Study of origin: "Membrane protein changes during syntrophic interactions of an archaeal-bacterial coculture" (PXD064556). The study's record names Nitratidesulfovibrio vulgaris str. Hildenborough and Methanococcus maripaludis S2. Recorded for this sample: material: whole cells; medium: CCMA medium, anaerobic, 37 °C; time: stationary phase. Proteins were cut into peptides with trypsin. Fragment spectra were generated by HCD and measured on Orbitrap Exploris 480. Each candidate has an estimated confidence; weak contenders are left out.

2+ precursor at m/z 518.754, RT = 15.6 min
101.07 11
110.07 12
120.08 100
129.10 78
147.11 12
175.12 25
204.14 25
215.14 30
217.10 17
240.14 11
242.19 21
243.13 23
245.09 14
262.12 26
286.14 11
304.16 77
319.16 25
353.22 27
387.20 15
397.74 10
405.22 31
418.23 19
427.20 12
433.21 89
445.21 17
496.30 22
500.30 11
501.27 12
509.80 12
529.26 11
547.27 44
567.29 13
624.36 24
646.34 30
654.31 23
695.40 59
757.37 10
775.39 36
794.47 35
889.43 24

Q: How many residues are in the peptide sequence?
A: 9 residues in total.

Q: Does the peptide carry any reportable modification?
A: None to report.

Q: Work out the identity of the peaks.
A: 147.11 is y1, 204.14 is y2, 319.16 is y3, 418.23 is y4, 547.27 is y5, 646.34 is y6, 775.39 is y7, 889.43 is y8, 262.12 is b2, 129.10 is y1-H2O, 529.26 is y5-H2O, 757.37 is y7-H2O, 245.09 is b2-NH3, 120.08 is imm F

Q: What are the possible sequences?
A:
* FNEVEVDGK - very high

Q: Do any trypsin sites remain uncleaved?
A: The peptide contains none.

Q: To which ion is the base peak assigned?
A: Peak m/z 120.08 -> imm F: the immonium ion of phenylalanine.

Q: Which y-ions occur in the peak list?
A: y1, y2, y3, y4, y5, y6, y7 and y8.

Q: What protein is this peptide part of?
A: Formate dehydrogenase, beta subunit, putative (DVU_2481, Q728X1, Nitratidesulfovibrio vulgaris), residues 79 to 87.